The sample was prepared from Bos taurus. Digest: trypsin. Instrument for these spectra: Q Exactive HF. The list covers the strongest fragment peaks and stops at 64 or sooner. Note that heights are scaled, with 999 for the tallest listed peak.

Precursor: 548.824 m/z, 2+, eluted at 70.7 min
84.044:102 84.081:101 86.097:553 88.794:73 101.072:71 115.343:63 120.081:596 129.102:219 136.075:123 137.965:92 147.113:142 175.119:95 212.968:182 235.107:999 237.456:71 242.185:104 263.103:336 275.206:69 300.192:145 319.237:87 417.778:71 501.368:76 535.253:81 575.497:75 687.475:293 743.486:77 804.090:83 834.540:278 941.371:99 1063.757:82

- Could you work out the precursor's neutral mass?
  1095.633 Da, obtained as 2 × (m/z − 1.00728).

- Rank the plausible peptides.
  DFFSVILKK
Est. probability: 99%

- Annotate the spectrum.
  235.107 a2
120.081 Imm-F
86.097 Imm-L/I
263.103 b2
687.475 y6
834.540 y7
129.102 y1-H2O
300.192 SVI internal
147.113 y1
242.185 LK internal
84.081 Imm-K-NH3
501.368 y4
417.778 y7 2+
275.206 y2

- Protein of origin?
  Glutathione S-transferase kappa (GSTK1, A0AAA9TW47), residues 86 to 94.

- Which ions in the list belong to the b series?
  b2.